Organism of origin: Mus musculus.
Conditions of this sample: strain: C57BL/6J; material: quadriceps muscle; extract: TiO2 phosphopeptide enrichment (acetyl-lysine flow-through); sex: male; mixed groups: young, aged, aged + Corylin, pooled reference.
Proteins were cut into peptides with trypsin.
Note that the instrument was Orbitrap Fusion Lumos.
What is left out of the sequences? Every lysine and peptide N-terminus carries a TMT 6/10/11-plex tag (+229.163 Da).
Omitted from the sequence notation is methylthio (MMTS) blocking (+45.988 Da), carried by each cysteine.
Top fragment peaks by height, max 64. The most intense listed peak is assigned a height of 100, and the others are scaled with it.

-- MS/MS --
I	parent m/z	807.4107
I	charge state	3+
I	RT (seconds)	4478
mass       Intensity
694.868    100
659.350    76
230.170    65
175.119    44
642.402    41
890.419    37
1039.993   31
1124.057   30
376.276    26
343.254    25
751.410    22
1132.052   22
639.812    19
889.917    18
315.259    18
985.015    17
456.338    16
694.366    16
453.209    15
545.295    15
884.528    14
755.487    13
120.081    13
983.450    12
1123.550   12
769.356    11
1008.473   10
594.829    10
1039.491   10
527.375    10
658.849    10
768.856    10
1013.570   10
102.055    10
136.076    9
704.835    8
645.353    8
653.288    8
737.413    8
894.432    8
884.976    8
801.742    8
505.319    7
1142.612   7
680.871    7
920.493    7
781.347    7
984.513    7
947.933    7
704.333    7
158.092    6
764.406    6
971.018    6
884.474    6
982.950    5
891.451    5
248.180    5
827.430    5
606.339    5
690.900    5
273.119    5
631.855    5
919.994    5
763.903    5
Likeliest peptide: ILADLEEENRNLQAEYDR - 99%
Elemental formula: C100[13C]4H167N28[15N]O37; Share of listed intensity explained: 57%; From protein: Dystrophin (Dmd, P11531); Location: 3502-3519; Taxon: Mus musculus; Order taken from the database: N9-R10, Y16-D17
Ions assigned: imm. E (102.055); imm. Y (136.076); y1-NH3 (158.092); y1 (175.119); whole tag (230.170); y2-NH3 (273.119); a1 (315.259); b1 (343.254); y3 (453.209); b2 (456.338); b3 (527.375); y10 2+ (639.812); b4 (642.402); y5 (653.288); y11 2+ (704.333); y11 2+ isotope (704.835); b5 (755.487); b11 2+ (763.903); b11 2+ isotope (764.406); y12 2+ (768.856); y12 2+ isotope (769.356); y6 (781.347); precursor-NH3 3+ (801.742); b13 2+ (884.474); b6 (884.528); b13 2+ isotope (884.976); y14 2+ (889.917); y14 2+ isotope (890.419); y7 (894.432); b14 2+ (919.994); b14 2+ isotope (920.493); y16 2+ (982.950); y16 2+ isotope (983.450); b15 2+ (984.513); y8 (1008.473); b7 (1013.570); y17 2+ (1039.491); b17 2+ (1123.550); b17 2+ isotope (1124.057); b8 (1142.612)